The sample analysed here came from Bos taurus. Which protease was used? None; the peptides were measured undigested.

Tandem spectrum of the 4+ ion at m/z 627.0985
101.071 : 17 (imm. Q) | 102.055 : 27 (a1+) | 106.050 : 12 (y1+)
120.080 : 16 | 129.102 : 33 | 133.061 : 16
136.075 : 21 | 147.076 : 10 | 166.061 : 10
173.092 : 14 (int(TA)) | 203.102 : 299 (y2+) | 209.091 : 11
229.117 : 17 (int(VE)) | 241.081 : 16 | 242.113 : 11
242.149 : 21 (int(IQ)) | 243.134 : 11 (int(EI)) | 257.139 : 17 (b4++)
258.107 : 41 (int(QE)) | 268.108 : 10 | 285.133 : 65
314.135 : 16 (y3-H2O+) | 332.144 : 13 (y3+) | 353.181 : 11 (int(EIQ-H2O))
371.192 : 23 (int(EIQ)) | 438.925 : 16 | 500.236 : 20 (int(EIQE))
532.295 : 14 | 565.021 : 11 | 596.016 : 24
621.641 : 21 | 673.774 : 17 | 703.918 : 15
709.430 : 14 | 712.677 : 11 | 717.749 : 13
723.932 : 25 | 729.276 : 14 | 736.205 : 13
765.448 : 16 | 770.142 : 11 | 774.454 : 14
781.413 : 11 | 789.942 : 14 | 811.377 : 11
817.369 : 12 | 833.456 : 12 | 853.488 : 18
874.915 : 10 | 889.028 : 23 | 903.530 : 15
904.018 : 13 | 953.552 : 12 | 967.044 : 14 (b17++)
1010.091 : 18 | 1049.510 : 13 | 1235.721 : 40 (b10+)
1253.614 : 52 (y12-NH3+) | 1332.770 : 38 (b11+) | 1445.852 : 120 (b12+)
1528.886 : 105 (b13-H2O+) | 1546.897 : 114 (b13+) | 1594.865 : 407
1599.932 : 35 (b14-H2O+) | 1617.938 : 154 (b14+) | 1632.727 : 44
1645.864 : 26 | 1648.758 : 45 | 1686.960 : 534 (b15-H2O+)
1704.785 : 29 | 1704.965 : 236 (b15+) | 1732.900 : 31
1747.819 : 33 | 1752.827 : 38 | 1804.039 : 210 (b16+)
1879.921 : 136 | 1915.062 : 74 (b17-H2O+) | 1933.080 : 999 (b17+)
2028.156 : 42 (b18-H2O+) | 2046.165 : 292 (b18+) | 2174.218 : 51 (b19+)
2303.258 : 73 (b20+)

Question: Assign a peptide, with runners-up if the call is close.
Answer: {"ENIRDKLRPIPITASVEIQEPS": 0.99}

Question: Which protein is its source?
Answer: Integrin alpha-6 (ITGA6, E1BFQ6), residues 610 to 631.

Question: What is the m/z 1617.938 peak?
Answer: The peak at m/z 1617.938 comes from b14+, that is, the first 14 residues (ENIRDKLRPIPITA), charge 1+.